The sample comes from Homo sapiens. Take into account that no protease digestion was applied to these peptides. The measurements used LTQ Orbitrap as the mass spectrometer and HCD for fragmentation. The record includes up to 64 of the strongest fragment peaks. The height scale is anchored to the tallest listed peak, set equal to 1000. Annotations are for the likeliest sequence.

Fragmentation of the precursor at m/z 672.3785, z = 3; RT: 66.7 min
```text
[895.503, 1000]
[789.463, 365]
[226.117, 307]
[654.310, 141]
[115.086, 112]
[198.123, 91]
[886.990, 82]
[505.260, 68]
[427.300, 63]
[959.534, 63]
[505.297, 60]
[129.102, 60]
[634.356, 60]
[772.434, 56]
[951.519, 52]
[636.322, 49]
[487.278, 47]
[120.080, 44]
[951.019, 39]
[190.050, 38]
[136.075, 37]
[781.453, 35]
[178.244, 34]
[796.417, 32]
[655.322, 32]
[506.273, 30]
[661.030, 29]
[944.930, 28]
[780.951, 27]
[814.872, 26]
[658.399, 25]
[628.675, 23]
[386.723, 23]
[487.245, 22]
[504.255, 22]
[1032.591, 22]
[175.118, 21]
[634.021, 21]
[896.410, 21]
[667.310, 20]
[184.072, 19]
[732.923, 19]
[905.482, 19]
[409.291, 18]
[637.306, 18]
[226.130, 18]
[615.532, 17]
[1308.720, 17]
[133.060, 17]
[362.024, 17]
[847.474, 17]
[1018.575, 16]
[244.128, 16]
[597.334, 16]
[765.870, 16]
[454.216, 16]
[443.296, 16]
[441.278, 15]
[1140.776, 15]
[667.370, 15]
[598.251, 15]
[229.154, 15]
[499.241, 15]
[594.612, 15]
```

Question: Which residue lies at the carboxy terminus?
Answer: Arginine, R.

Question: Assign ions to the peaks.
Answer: 175.12 y_1, 658.40 y_6, 772.43 y_7, 386.72 y_7++, 1032.59 y_9, 732.92 y_12++, 789.46 y_13++, 895.50 y_15++, 597.33 y_15+++, 959.53 y_16++, 226.12 b_2, 780.95 y_13-NH3++, 886.99 y_15-NH3++, 951.02 y_16-NH3++, 198.12 a_2, 120.08 imm(F), 136.08 imm(Y), 781.45 y_13-NH3++ iso1, 951.52 y_16-NH3++ iso1

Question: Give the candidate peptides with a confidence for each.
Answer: PQPDLRYLFLNGNKLAR (confidence 0.99)